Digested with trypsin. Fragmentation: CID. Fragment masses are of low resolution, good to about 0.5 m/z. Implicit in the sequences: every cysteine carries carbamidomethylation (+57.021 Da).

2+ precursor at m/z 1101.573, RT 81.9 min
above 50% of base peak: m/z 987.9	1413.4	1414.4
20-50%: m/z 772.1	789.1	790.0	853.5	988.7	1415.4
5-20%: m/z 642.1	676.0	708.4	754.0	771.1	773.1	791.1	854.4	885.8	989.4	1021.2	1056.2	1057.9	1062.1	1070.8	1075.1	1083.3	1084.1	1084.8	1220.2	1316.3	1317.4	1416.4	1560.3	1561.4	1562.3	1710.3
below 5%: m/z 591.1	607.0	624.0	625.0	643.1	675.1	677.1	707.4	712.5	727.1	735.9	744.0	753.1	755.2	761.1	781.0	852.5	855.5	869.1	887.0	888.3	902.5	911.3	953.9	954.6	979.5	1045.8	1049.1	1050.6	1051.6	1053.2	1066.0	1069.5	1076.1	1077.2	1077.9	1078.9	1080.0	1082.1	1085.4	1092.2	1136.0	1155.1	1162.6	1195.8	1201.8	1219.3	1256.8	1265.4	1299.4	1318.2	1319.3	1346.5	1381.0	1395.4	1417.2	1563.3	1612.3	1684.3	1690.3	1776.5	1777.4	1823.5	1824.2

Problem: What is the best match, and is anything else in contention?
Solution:
#1 LNPTSEFPPGLEDTLVLTMK | 99%

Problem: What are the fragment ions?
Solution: 591.1: y5, 624.0: b6-H2O, 642.1: b6, 643.1: b6 13C, 761.1: a7, 771.1: b7-H2O, 772.1: b7-NH3, 773.1: b7-NH3 13C, 789.1: b7, 790.0: b7 13C, 869.1: b8-NH3, 987.9: y18^2, 1265.4: b12-NH3, 1299.4: y12-NH3, 1316.3: y12, 1317.4: y12 13C, 1413.4: y13, 1414.4: y13 13C, 1776.5: y16, 1777.4: y16 13C

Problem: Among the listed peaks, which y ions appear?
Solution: y5, y12, y13, y16 and y18.

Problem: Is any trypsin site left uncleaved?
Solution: None present.

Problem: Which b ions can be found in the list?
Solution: b6 and b7.

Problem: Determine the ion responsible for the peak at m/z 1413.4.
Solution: Ion y13 is the peak at m/z 1413.4: the last 13 residues (PPGLEDTLVLTMK), charge 1+.